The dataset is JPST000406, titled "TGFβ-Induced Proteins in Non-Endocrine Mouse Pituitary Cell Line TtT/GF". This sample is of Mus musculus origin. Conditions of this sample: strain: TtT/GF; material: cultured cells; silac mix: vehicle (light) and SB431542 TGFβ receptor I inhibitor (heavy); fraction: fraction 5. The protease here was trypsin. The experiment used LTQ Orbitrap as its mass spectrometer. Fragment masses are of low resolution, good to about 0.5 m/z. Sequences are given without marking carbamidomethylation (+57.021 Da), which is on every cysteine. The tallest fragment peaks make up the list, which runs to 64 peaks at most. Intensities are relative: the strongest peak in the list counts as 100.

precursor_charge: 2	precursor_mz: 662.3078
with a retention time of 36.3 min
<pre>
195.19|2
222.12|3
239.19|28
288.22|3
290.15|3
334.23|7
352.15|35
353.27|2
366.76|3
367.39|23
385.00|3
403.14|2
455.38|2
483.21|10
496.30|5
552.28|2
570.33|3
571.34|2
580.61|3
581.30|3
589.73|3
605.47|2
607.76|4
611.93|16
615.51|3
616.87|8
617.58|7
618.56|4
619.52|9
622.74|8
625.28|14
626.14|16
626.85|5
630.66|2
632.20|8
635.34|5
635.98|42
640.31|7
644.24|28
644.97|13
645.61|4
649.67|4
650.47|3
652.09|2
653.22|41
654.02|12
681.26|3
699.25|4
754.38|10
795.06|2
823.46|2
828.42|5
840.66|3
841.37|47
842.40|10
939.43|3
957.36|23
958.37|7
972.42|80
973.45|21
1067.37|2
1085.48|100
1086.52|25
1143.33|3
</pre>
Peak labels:
367.39,y2
496.30,y3
625.28,y4
754.38,y5
841.37,y6
972.42,y7
1085.48,y8
611.93,y9++
239.19,b2
352.15,b3
483.21,b4
570.33,b5
699.25,b6
828.42,b7
957.36,b8
1143.33,b9
222.12,b2-NH3
334.23,b3-H2O
552.28,b5-H2O
681.26,b6-H2O
939.43,b8-H2O
653.22,parent-H2O++
353.27,b3 13C
842.40,y6 13C
958.37,b8 13C
973.45,y7 13C
1086.52,y8 13C
Proposed sequence: THLMSEEEWR(+6), 99%
Mods: a heavy SILAC label on R10
Calculated mass: 1322.6021 Da
Precursor error: -0.8 ppm
Share of listed intensity explained: 70%
Bonds covered: 9 of 9
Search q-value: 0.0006
Protein's organism: Mus musculus
Observed mass: 1322.601 Da
Residues whose order the peaks leave open: none